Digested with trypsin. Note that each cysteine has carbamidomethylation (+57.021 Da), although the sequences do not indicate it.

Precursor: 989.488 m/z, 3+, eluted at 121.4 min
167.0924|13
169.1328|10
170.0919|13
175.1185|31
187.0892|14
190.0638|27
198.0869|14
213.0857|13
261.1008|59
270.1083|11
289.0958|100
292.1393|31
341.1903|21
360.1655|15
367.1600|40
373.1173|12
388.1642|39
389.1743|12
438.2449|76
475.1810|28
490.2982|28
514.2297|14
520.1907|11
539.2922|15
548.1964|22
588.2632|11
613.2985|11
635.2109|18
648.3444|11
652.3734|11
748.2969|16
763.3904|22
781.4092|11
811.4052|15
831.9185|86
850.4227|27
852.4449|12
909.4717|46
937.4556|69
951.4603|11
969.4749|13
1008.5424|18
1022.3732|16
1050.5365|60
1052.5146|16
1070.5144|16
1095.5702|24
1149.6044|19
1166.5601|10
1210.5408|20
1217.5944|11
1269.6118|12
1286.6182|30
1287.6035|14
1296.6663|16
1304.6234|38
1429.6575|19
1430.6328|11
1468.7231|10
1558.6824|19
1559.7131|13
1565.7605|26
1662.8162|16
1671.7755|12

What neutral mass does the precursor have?
First m/z − 1.00728, then × 3: 2965.442 Da.

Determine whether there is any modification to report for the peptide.
Nope.

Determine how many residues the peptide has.
29 residues in total.

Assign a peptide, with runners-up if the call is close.
* LGHSGPVYSATFSPPGDFVLSSSADTTIR (99%)

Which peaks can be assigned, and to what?
175.12: y1
270.11: internal PGD
367.16: internal PPGD
490.30: y4
514.23: internal PPGDF
613.30: internal PPGDFV
648.34: b7
763.39: y7
811.41: b8
831.92: y16^2+
850.42: y8
937.46: y9
951.46: b10-18
969.47: b10
1050.54: y10
1052.51: b11-18
1070.51: b11
1149.60: y11
1217.59: b12
1286.62: y25^2+
1296.67: y12
1304.62: b13
1468.72: y14
1565.76: y15
1662.82: y16